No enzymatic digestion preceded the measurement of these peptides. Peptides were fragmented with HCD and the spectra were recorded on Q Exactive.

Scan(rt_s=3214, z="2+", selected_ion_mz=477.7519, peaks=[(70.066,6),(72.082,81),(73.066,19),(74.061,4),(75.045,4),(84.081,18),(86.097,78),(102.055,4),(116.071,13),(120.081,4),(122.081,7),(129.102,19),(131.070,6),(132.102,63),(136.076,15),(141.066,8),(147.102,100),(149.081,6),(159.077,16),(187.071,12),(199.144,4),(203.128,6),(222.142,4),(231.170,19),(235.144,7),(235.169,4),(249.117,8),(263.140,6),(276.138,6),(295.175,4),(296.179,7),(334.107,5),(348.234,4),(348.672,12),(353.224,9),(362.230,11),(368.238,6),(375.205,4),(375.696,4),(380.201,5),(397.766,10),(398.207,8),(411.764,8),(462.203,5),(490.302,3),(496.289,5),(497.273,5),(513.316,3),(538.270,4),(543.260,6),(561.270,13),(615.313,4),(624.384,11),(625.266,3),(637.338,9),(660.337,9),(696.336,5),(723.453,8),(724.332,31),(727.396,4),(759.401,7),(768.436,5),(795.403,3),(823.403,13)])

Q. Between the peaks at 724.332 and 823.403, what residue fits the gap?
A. The step is 99.071; valine (V) has residue mass 99.068 and matches it.

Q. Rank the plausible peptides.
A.
1) GEM(+15.99)KVYVI | 99%

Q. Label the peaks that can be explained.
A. 72.082 immonium V | 84.081 immonium K-NH3 | 86.097 immonium L/I | 102.055 immonium E | 132.102 y(1) | 136.076 immonium Y | 159.077 a(2) | 187.071 b(2) | 231.170 y(2) | 235.144 VY-CO internal | 263.140 VY internal | 276.138 M(+15.99)K internal | 334.107 b(3) | 375.205 M(+15.99)KV internal | 398.207 b(4)-CH4SO | 462.203 b(4) | 490.302 KVYV internal | 497.273 b(5)-CH4SO | 538.270 M(+15.99)KVY internal | 543.260 b(5)-H2O | 561.270 b(5) | 660.337 b(6)-CH4SO | 696.336 a(6) | 724.332 b(6) | 759.401 b(7)-CH4SO | 768.436 y(6) | 795.403 a(7) | 823.403 b(7)